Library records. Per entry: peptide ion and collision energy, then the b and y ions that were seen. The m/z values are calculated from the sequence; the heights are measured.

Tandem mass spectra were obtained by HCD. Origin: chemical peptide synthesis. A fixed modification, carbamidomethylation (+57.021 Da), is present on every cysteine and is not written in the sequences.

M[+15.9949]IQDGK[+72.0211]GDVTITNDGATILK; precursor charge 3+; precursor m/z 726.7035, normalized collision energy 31
• 147.11: 100 y1
• 187.14: 86 y3²⁺
• 260.20: 40 y2
• 261.13: 26 b2
• 373.28: 19 y3
• 381.18: 49 b6²⁺
• 389.19: 22 b3
• 466.76: 9 y9²⁺
• 467.20: 31 b8²⁺
• 474.33: 20 y4
• 504.21: 8 b4
• 545.37: 11 y5
• 561.23: 9 b5
• 567.26: 27 b10²⁺
• 602.39: 38 y6
• 674.33: 7 b12²⁺
• 717.41: 48 y7
• 761.35: 8 b6
• 818.37: 5 b7
• 831.46: 44 y8
• 932.50: 89 y9
• 933.40: 55 b8
• 959.49: 2 y18²⁺
• 1032.47: 13 b9
• 1045.59: 27 y10
• 1133.51: 7 b10
• 1146.64: 12 y11
• 1245.70: 11 y12

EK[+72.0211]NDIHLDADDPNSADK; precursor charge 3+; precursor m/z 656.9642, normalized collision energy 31
• 147.11: 13 y1
• 262.14: 3 y2
• 316.16: 5 y6²⁺
• 330.17: 2 b2
• 333.18: 4 y3
• 373.67: 2 y7²⁺
• 405.19: 5 b6²⁺
• 420.21: 3 y4
• 559.24: 1 b4
• 631.30: 8 y6
• 649.29: 5 y12²⁺
• 718.32: 100 b12²⁺
• 746.33: 3 y7
• 763.34: 2 y14²⁺
• 809.38: 1 b6
• 818.86: 1 b14²⁺
• 820.36: 7 y15²⁺
• 861.36: 1 y8
• 922.46: 1 b7
• 932.40: 3 y9
• 1047.42: 3 y10
• 1160.51: 1 y11
• 1297.57: 1 y12

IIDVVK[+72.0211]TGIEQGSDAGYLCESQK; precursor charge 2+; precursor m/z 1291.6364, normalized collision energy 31
• 147.11: 9 y1
• 227.18: 27 b2
• 275.17: 24 y2
• 342.20: 100 b3
• 362.20: 65 y3
• 441.27: 90 b4
• 491.25: 43 y4
• 540.34: 47 b5
• 740.46: 46 b6
• 841.50: 19 b7
• 898.52: 24 b8
• 984.45: 31 y8
• 1011.61: 8 b9
• 1021.97: 4 y18²⁺
• 1055.48: 3 y9
• 1111.04: 2 b20²⁺
• 1314.56: 7 y12
• 1412.76: 2 b13

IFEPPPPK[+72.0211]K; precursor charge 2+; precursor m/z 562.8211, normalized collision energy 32
• 147.11: 6 y1
• 261.16: 73 b2
• 271.17: 5 y4²⁺
• 319.70: 44 y5²⁺
• 347.23: 2 y2
• 368.22: 74 y6²⁺
• 390.20: 12 b3
• 444.28: 13 y3
• 487.26: 2 b4
• 541.33: 64 y4
• 584.31: 1 b5
• 638.39: 69 y5
• 681.36: 3 b6
• 735.44: 100 y6
• 864.48: 14 y7
• 1011.55: 3 y8

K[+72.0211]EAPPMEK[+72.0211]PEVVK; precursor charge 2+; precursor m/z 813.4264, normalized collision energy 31
• 147.11: 17 y1
• 246.18: 10 y2
• 330.17: 58 b2
• 345.25: 6 y3
• 386.23: 2 y6²⁺
• 401.20: 87 b3
• 498.26: 2 b4
• 516.28: 3 y8²⁺
• 564.80: 19 y9²⁺
• 571.34: 26 y5
• 595.31: 3 b5
• 613.33: 100 y10²⁺
• 648.85: 6 y11²⁺
• 726.35: 3 b6
• 740.37: 1 b12²⁺
• 771.46: 11 y6
• 855.39: 3 b7
• 900.50: 4 y7
• 1031.54: 3 y8
• 1055.51: 4 b8
• 1128.60: 36 y9
• 1225.65: 69 y10
• 1296.69: 18 y11
• 1380.67: 2 b11